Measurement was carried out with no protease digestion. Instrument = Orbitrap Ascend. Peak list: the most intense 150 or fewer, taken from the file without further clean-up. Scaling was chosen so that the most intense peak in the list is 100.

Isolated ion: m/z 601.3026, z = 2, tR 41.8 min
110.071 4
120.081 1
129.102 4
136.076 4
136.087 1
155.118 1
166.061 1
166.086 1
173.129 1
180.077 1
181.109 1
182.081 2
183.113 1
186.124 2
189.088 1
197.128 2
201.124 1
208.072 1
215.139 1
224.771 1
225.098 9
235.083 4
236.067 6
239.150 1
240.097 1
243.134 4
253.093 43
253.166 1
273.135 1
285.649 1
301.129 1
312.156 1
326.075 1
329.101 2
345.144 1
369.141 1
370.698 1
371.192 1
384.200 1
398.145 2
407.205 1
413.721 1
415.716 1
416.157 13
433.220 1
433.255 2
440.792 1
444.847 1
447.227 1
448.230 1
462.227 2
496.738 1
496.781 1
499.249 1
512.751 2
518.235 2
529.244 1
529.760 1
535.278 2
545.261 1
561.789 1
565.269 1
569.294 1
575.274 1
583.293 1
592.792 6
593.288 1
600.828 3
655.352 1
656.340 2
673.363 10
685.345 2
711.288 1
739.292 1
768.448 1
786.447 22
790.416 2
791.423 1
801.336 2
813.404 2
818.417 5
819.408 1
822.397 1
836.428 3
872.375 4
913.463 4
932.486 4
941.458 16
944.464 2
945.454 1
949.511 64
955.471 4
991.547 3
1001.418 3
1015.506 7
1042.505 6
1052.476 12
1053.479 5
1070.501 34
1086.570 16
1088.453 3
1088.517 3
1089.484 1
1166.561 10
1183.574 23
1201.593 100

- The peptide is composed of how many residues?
  Residue count: 9.

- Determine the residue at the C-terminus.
  Leucine or isoleucine (L/I)

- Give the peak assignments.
  110.071 Imm-H, 136.076 Imm-Y, 225.098 a2, 235.083 b2-H2O, 243.134 y2-H2O, 253.093 b2, 273.135 internal-HY-CO, 301.129 internal-HY, 371.192 y3-H2O, 398.145 b3-H2O, 407.205 b6++, 416.157 b3, 433.255 internal-YLR, 462.227 b7-H2O++, 499.249 y4-H2O, 529.244 b4, 535.278 y8-NH3++, 592.792 parent-NH3++, 655.352 y5-H2O, 656.340 y5-NH3, 673.363 y5, 685.345 b5, 786.447 y6, 813.404 b6, 913.463 a7, 932.486 y7-NH3, 941.458 b7, 949.511 y7, 1042.505 a8, 1070.501 b8, 1086.570 y8, 1201.593 parent

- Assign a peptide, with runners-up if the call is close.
  DHYLRQQEI
Certainty: 99%
Alternative assignments: nothing close

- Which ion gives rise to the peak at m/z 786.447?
  The peak at m/z 786.447 comes from y6, that is, the last 6 residues (LRQQEI), charge 1+.

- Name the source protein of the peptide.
  Tetratricopeptide repeat protein 17 (TTC17, Q96AE7), residues 370 to 378.